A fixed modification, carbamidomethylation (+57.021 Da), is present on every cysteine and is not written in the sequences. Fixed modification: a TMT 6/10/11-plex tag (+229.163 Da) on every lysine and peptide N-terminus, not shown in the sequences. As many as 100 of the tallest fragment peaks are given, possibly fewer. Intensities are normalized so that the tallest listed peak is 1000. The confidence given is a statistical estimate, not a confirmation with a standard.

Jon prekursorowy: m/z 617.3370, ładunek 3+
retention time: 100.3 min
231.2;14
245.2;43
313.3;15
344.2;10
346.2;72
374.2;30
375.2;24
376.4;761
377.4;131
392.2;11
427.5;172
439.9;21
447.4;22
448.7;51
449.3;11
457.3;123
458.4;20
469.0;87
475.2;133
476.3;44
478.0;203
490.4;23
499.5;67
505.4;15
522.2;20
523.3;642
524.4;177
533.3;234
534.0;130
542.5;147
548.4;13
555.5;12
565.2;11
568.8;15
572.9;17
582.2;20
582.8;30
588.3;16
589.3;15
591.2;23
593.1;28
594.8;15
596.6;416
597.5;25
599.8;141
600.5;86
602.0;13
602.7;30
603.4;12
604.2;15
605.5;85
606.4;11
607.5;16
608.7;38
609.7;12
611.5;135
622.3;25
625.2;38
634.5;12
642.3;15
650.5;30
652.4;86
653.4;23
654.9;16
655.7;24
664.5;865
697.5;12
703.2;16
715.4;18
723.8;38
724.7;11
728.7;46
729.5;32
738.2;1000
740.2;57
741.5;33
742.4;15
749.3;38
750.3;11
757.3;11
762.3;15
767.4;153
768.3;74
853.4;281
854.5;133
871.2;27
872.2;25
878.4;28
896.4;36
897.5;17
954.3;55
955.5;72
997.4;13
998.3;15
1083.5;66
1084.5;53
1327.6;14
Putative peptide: NLPADITEDEFK
Estimated confidence: almost certain, 99%
Other candidates: n/a
Calculated monoisotopic mass: 1848.9875 Da | Error: +0.9 ppm | Backbone bonds with an ion: 8 of 11 | Species: Mus musculus | Observed mass: 1848.989 Da | Order taken from the database: N1-L2, P3-A4, D5-I6
Fragment matches:
- 376.4: y1
- 377.4: y1 13C
- 427.5: b6 2+
- 448.7: y5 2+
- 457.3: b2
- 458.4: b2 13C
- 469.0: b7-H2O 2+
- 478.0: b7 2+
- 499.5: y6 2+
- 523.3: y2
- 524.4: y2 13C
- 533.3: b8-H2O 2+
- 542.5: b8 2+
- 599.8: b9 2+
- 611.5: precursor-H2O 3+
- 625.2: b4
- 652.4: y3
- 653.4: y3 13C
- 664.5: b10 2+
- 738.2: b11 2+
- 749.3: y4-H2O
- 750.3: y4-H2O 13C
- 767.4: y4
- 768.3: y4 13C
- 853.4: b6
- 854.5: b6 13C
- 878.4: y5-H2O
- 896.4: y5
- 897.5: y5 13C
- 1083.5: b8
- 1084.5: b8 13C
- 1327.6: b10

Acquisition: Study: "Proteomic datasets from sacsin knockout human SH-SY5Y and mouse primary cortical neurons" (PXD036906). The sample comes from Mus musculus. The enzyme used for digestion was trypsin. Precursors were fragmented using CID. Fragment masses are of low resolution, good to about 0.5 m/z.